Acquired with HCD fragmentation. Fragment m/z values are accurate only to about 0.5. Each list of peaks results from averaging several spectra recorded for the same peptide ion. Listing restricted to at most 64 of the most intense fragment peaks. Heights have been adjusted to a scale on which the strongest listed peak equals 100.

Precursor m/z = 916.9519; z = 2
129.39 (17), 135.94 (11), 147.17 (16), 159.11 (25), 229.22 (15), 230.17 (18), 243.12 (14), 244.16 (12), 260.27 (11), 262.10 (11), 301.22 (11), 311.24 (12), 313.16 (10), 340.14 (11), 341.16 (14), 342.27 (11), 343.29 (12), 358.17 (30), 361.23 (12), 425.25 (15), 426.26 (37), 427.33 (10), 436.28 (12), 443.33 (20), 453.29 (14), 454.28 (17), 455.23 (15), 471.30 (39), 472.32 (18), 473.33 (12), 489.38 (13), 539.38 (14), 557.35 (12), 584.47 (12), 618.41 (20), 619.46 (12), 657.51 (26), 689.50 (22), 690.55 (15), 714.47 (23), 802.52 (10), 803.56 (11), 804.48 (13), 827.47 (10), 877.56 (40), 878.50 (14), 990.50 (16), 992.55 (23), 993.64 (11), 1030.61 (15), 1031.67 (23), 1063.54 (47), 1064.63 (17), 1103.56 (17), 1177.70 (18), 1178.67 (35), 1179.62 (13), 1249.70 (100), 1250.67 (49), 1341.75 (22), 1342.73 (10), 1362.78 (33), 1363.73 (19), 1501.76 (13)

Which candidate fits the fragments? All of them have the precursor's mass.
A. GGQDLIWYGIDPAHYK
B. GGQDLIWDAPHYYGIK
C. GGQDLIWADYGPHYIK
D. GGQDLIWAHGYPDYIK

GGQDLIWADYGPHYIK, candidate C. b and y ions matched in the spectrum: 10 for A, 10 for B, 13 for C and 11 for D.

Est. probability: 0.99
Assigned peaks:
* 147.17 = y1 +K
* 260.27 = y2 +I
* 657.51 = y5 +PHY
* 714.47 = y6 +G
* 877.56 = y7 +Y
* 992.55 = y8 +D
* 1063.54 = y9 +A
* 1249.70 = y10 +W
* 1362.78 = y11 +I
* 243.12 = b3 +GGQ
* 358.17 = b4 +D
* 471.30 = b5 +L
* 584.47 = b6 +I
* 340.14 = b4-18
* 341.16 = b4-17
* 453.29 = b5-18
* 454.28 = b5-17
* 443.33 = a5
* 159.11 = imm(W)
* 878.50 = y7 13C
* 993.64 = y8 13C
* 1064.63 = y9 13C
* 1250.67 = y10 13C
* 1363.73 = y11 13C